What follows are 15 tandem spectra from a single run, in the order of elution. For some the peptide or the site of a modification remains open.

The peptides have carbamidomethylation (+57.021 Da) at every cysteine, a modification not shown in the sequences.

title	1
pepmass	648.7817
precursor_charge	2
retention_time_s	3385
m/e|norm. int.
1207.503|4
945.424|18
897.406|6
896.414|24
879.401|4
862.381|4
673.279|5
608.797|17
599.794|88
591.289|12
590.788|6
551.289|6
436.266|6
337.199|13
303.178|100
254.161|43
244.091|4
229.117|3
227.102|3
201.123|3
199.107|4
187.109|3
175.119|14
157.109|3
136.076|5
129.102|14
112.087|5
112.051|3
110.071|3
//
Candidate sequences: {"RPT(+79.97)VDTEDQR": "confident"}
Annotation:
112.087: imm R-NH3
157.109: y1-H2O
175.119: y1
244.091: internal DQ
254.161: b2
303.178: y2
337.199: b3-H3PO4
436.266: b4-H3PO4
551.289: b5-H3PO4
599.794: precursor-H3PO4(2+)
862.381: y7
896.414: b8-H3PO4
945.424: y8-H3PO4

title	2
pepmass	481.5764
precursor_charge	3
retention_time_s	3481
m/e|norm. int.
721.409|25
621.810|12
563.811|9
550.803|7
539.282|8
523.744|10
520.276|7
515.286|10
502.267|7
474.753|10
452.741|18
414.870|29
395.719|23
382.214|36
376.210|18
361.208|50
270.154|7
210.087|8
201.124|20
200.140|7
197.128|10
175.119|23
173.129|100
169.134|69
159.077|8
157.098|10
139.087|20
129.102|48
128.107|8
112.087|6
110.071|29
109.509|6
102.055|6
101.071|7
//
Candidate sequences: {"TVPVGTS(+79.97)PPKHSR": "fairly confident"}
Annotation:
110.071: imm H
112.087: imm R-NH3
129.102: internal VG-CO
157.098: internal VG
159.077: internal GT
169.134: internal VP-CO
173.129: a2
175.119: y1
197.128: internal VP
201.124: b2
361.208: y6(2+)
395.719: y7-H3PO4(2+)
414.870: y11(3+)
474.753: y9-H3PO4(2+)
523.744: y9(2+)
621.810: y11(2+)
721.409: y6

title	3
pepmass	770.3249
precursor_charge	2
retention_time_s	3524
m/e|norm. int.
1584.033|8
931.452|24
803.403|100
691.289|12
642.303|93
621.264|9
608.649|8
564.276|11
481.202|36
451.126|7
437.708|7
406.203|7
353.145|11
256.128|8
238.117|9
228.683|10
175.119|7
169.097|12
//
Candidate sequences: {"SAPAS(+79.97)DGAPAASAGSSR": "fairly confident"}
Annotation:
169.097: internal AP
175.119: y1
238.117: b3-H2O
256.128: b3
406.203: y4
564.276: y6
642.303: y15-H3PO4(2+)
691.289: y15(2+)
803.403: y9
931.452: y11

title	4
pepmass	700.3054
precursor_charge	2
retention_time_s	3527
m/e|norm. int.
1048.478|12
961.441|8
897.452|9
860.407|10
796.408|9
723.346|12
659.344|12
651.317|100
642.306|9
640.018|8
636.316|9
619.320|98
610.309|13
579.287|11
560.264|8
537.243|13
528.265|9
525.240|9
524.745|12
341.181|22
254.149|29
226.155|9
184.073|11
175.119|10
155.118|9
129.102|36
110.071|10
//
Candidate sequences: {"S(+79.97)IASTHSVQSM(+15.99)R": "confident"}
Annotation:
110.071: imm H
175.119: y1
254.149: b3-H3PO4
341.181: b4-H3PO4
524.745: y9(2+)
528.265: y10-CH4SO(2+)
537.243: y4
560.264: y10(2+)
579.287: b6-H3PO4
636.316: y5
651.317: precursor-H3PO4(2+)
659.344: y6-CH4SO
723.346: y6
796.408: y7-CH4SO
860.407: y7
897.452: y8-CH4SO
961.441: y8
1048.478: y9

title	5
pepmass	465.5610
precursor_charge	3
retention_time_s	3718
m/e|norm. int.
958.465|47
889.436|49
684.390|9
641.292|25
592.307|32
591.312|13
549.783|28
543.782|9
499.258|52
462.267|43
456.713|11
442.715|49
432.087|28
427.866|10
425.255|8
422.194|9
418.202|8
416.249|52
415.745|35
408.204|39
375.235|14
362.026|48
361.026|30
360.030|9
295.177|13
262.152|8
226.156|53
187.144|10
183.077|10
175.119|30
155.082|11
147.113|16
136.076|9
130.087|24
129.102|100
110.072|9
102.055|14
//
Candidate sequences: {"IPKS(+79.97)PSNESLSR": "fairly confident", "IPKSPS(+79.97)NESLSR": "doubtful"}
The peaks do not settle the modification site.
Annotation, assuming the first:
102.055: imm E
175.119: y1
262.152: y2
375.235: y3
427.866: y11(3+)
462.267: y4
543.782: y10-H3PO4(2+)
591.312: y5
592.307: y11-H3PO4(2+)
641.292: y11(2+)
889.436: y8
958.465: y9-H3PO4

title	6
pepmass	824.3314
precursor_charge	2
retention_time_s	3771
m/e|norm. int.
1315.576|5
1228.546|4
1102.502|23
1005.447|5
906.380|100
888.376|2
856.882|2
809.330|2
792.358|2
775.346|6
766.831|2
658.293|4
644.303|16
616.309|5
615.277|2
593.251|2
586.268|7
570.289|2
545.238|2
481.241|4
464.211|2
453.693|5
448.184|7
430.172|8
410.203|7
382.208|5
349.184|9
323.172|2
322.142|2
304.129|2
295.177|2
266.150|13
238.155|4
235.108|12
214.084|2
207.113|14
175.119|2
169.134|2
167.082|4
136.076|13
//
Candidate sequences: {"YASGS(+79.97)PVPSEEDSSR": "confident"}
Annotation:
136.076: imm Y
175.119: y1
207.113: a2
235.108: b2
304.129: b3-H2O
322.142: b3
349.184: y3
448.184: b5-H3PO4
453.693: y8(2+)
464.211: y4
545.238: b6-H3PO4
586.268: y11-H3PO4(2+)
593.251: y5
644.303: b7-H3PO4
658.293: y13-H3PO4(2+)
775.346: precursor-H3PO4(2+)
809.330: y7
888.376: y8-H2O
906.380: y8
1005.447: y9
1102.502: y10
1228.546: y12-H3PO4
1315.576: y13-H3PO4

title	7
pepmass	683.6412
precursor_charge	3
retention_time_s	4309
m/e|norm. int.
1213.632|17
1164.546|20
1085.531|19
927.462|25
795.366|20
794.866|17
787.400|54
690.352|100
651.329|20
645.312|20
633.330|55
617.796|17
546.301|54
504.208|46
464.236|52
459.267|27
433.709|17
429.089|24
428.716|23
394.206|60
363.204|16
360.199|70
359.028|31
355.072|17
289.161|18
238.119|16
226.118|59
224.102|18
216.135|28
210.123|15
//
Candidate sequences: {"FSKPQYDSAAS(+79.97)PGSSVAGGR": "confident"}
Annotation:
216.135: internal SK
226.118: internal PQ
289.161: y3
360.199: y4
363.204: b3
394.206: y9(2+)
428.716: y10-H3PO4(2+)
433.709: b7(2+)
459.267: y5
464.236: y11-H3PO4(2+)
504.208: internal PQYD
546.301: y6
633.330: y7
690.352: y8
787.400: y9
794.866: y17-H3PO4(2+)
795.366: y17-H3PO4(2+) iso1
927.462: y11-H3PO4
1085.531: y13-H3PO4

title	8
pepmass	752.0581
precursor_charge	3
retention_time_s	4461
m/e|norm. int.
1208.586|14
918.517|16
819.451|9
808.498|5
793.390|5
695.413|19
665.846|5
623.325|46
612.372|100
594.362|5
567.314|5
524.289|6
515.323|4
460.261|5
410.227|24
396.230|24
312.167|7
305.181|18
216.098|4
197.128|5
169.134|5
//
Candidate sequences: {"KATQGHPVVQSSQIT(+79.97)PPISAK": "fairly confident"}
Annotation:
169.134: internal PV-CO
197.128: internal PV
216.098: internal QS
305.181: y3
312.167: b6(2+)
410.227: b8(2+)
515.323: y5
567.314: b11(2+)
594.362: y6-H2O
612.372: y6
623.325: b6
665.846: b13-H2O(2+)
695.413: y7-H3PO4
793.390: y7
808.498: y8-H3PO4
819.451: b8
918.517: b9
1208.586: y11

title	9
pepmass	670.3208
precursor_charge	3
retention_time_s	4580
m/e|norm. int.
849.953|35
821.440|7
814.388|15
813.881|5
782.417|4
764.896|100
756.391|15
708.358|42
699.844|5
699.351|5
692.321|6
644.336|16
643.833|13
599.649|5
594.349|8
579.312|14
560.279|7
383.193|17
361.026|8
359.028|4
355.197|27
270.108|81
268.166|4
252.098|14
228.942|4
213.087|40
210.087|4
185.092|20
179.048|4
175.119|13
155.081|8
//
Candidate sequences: {"DPGIIEENYASKPPS(+79.97)RR": "fairly confident", "DPGIIEENYAS(+79.97)KPPSRR": "doubtful"}
The peaks do not settle the modification site.
Annotation, assuming the first:
155.081: internal PG
175.119: y1
185.092: a2
213.087: b2
252.098: b3-H2O
268.166: internal PGI
270.108: b3
355.197: a4
383.193: b4
579.312: y10-H3PO4(2+)
594.349: y5-H3PO4
643.833: y11-H3PO4(2+)
644.336: y11-H3PO4(2+) iso1
692.321: y5
708.358: y12-H3PO4(2+)
764.896: y13-H3PO4(2+)
813.881: y13(2+)
821.440: y14-H3PO4(2+)
849.953: y15-H3PO4(2+)

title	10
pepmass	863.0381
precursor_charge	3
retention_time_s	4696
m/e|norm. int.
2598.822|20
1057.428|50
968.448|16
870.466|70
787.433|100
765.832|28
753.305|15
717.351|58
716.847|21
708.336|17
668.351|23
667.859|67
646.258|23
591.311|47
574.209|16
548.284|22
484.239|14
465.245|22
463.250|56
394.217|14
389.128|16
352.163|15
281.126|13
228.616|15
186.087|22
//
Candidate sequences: {"ANSGEDPVSAEPGS(+79.97)GAIT(+79.97)PVQTQSK": "fairly confident"}
Annotation:
186.087: b2
389.128: internal SGED
394.217: y7(2+)
463.250: y4
484.239: internal PVSAE
574.209: b6
591.311: y5
716.847: y14-H3PO4(2+)
753.305: b8-NH3
765.832: y14(2+)
787.433: y7
870.466: y8-H3PO4
968.448: y8
1057.428: b11

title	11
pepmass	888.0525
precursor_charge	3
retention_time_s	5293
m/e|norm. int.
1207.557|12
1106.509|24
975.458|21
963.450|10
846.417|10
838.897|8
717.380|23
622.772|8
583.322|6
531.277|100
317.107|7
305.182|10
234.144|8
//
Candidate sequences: {"SAKNS(+79.97)ISEESNDLTMEESVPEASK": "doubtful", "S(+79.97)AKNSISEESNDLTMEESVPEASK": "doubtful", "SAKNSISEES(+79.97)NDLTMEESVPEASK": "doubtful", "SAKNSIS(+79.97)EESNDLTMEESVPEASK": "doubtful"}
The peaks do not settle the modification site.
Annotation, assuming the first:
234.144: y2
305.182: y3
317.107: internal SND
531.277: y5
583.322: b6-H3PO4
622.772: b12-H3PO4(2+)
717.380: y7
846.417: y8
975.458: y9
1106.509: y10
1207.557: y11

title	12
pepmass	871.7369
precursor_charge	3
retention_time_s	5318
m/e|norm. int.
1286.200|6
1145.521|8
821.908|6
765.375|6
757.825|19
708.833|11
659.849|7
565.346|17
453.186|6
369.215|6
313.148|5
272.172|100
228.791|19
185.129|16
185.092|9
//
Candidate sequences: {"LATTQNEDIIPESSQRS(+79.97)PIT(+79.97)PR": "tentative", "LATTQNEDIIPES(+79.97)SQRSPIT(+79.97)PR": "doubtful", "LATTQNEDIIPESS(+79.97)QRSPIT(+79.97)PR": "doubtful"}
The peaks do not settle the modification site.
Annotation, assuming the first:
185.129: b2
272.172: y2
369.215: b4-H2O
453.186: y3
565.346: y5-H3PO4
708.833: y12-H3PO4(2+)
757.825: y12(2+)
765.375: y13-H3PO4(2+)
821.908: y14-H3PO4(2+)

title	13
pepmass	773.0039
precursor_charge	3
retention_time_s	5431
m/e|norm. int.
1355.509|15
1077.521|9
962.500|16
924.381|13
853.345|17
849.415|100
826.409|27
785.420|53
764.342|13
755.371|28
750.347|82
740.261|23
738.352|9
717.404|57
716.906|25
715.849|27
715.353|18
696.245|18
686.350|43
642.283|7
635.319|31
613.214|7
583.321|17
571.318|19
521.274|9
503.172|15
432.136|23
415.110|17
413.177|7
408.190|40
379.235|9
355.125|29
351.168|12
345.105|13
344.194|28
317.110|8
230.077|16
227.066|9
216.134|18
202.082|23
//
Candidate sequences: {"SKS(+79.97)DQNLASNDDIVDNLGGM(+15.99)K": "fairly confident"}
Annotation:
202.082: internal SN
216.134: b2
230.077: internal ND
317.110: internal SND
344.194: y4-CH4SO
345.105: internal NDD
351.168: y3
408.190: y4
432.136: internal SNDD
521.274: y5
571.318: y6-CH4SO
635.319: y6
642.283: b6-H3PO4
686.350: y7-CH4SO
740.261: b6
750.347: y7
755.371: b7-H3PO4
826.409: b8-H3PO4
849.415: y8
853.345: b7
924.381: b8
962.500: y9
1077.521: y10
1355.509: b12

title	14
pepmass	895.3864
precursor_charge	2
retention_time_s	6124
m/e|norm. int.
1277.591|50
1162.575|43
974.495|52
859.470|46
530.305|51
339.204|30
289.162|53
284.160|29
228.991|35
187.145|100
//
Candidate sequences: {"T(+79.97)ISMDSTDSEIGALGGR": "tentative", "TIS(+79.97)MDSTDSEIGALGGR": "tentative"}
The peaks do not settle the modification site.
Annotation, assuming the first:
284.160: b3-H3PO4
289.162: y3
530.305: y6
859.470: y9
974.495: y10
1162.575: y12
1277.591: y13

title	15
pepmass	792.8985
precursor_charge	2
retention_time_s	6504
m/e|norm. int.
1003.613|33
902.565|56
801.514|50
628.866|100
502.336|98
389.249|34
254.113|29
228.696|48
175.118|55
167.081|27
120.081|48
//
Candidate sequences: {"ETS(+79.97)PSTTSLVLTIR": "leaning", "ETSPS(+79.97)TTSLVLTIR": "doubtful"}
The peaks do not settle the modification site.
Annotation, assuming the first:
175.118: y1
389.249: y3
502.336: y4
628.866: y12-H3PO4(2+)
801.514: y7
902.565: y8
1003.613: y9

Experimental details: The sample was taken from Caenorhabditis elegans. Sample details: material: whole animals, neuronal proteins labelled by TurboID; genotype: pan-neuronal pkc-1(A160E) gain of function; pan-neuronal TurboID; time: young adult; extract: streptavidin-enriched proteins, phosphopeptides. Digestion protease: trypsin. The instrument was Q Exactive HF, and the fragmentation method was HCD.